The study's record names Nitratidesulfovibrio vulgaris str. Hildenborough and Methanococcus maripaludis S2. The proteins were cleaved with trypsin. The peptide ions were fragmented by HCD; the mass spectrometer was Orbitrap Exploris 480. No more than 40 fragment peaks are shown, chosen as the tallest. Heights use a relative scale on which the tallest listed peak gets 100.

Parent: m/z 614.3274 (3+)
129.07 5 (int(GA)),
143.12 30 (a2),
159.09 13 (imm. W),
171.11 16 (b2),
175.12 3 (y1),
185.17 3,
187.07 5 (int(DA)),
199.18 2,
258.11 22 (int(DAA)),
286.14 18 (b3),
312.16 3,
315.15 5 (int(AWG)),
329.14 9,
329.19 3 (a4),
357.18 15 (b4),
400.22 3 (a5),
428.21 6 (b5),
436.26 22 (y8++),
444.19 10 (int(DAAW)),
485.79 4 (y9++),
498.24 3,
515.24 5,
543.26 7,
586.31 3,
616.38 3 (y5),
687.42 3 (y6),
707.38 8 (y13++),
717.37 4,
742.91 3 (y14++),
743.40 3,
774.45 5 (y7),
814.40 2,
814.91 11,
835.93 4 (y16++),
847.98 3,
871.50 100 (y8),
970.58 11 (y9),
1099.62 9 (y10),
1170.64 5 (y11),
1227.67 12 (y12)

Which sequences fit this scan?
AVDAAWGAEVPSAAEKLR (0.99)

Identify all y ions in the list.
y1, y5, y6, y7, y8, y9, y10, y11, y12, y13, y14 and y16.

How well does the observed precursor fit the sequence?
The expected m/z is 614.3232, making the error +6.8 ppm.